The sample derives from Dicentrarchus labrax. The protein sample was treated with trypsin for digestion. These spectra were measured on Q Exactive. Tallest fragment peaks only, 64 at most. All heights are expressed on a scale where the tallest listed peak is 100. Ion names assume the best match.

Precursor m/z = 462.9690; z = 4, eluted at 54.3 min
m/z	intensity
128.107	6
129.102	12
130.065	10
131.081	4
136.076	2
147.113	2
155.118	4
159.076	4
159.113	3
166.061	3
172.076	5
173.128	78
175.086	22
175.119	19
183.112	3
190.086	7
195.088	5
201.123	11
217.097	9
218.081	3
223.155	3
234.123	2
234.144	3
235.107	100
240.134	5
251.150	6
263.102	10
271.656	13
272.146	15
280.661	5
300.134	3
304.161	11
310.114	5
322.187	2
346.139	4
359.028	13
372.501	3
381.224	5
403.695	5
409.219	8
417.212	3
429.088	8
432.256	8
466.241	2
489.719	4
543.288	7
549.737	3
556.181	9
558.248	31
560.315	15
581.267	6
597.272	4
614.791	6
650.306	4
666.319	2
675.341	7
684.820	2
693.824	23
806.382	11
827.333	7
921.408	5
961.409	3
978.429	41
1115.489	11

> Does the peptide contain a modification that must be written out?
None.

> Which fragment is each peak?
175.119 y1; 304.161 y2; 432.256 y3; 560.315 y4; 280.661 y4++; 675.341 y5; 806.382 y6; 403.695 y6++; 921.408 y7; 978.429 y8; 489.719 y8++; 1115.489 y9; 558.248 y9++; 372.501 y9+++; 614.791 y10++; 650.306 y11++; 693.824 y12++; 263.102 b2; 543.288 y4-NH3; 271.656 y4-H2O++; 272.146 y4-NH3++; 961.409 y8-NH3; 549.737 y9-NH3++; 684.820 y12-H2O++; 346.139 b3-H2O; 235.107 a2; 131.081 internal SA-CO; 159.076 internal SA; 173.128 internal TV-CO; 183.112 internal TV-H2O; 195.088 internal HG; 201.123 internal TV; 223.155 internal LH-CO; 251.150 internal LH; 310.114 internal HGD; 322.187 internal ALH; 409.219 internal SALH

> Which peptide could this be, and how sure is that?
#1 DFTVSALHGDMDQKER (0.99)

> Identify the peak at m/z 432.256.
The peak at m/z 432.256 is the ion y3, which here means the last 3 residues (KER), charge 1+.

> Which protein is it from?
RNA helicase (LOC127349463, A0A8C4EDY4), residues 341 to 356 (not unique: other genes encoding it, 1).

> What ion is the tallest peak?
What appears at m/z 235.107 is a2, namely the first 2 residues (DF), charge 1+, minus CO.

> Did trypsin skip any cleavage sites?
The sequence shows 1: after K14.